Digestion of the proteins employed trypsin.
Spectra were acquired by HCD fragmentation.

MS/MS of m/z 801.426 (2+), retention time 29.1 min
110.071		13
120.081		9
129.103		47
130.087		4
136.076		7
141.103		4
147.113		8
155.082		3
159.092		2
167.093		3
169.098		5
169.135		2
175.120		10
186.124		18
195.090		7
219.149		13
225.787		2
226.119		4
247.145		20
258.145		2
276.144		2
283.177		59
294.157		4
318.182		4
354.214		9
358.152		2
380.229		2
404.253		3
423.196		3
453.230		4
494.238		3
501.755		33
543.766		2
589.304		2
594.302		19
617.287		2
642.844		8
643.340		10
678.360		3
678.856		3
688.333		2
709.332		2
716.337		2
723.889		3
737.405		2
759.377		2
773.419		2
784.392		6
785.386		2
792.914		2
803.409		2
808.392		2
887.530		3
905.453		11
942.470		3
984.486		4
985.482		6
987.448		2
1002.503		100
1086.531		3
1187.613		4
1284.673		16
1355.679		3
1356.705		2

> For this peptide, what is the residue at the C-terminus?
Arginine, written R.

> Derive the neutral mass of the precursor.
The neutral mass is 1600.837 Da, from (m/z − 1.00728) × 2.

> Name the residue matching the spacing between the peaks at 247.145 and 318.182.
That is a gap of 71.037, so it matches alanine (A) (residue mass 71.037).

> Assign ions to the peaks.
y9 at 1002.503, PGK internal at 283.177, y9²⁺ at 501.755, b2 at 247.145, y5 at 594.302, GK internal at 186.124, y12 at 1284.673, a2 at 219.149, y8 at 905.453, y12²⁺ isotope at 643.340, y1 at 175.120, imm. F at 120.081, APGK internal at 354.214, y12²⁺ at 642.844, imm. Y at 136.076, y9-NH3 at 985.482, AP internal at 169.098, AP-CO internal at 141.103, y9-H2O at 984.486, APG internal at 226.119, y11 at 1187.613, b3 at 318.182, y8²⁺ at 453.230, PG internal at 155.082, b13²⁺ at 678.856, y13²⁺ at 678.360, b13 at 1356.705, y7 at 808.392, PGKP internal at 380.229, p-NH3²⁺ at 792.914, y6 at 709.332

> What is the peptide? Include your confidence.
VFAPGKPPVDYQGAR
P(correct): 0.99

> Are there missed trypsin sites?
The peptide contains none.

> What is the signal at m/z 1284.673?
The ion at m/z 1284.673 is y12, corresponding to the last 12 residues (PGKPPVDYQGAR), charge 1+.

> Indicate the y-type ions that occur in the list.
y1, y5, y6, y7, y8, y9, y11, y12 and y13.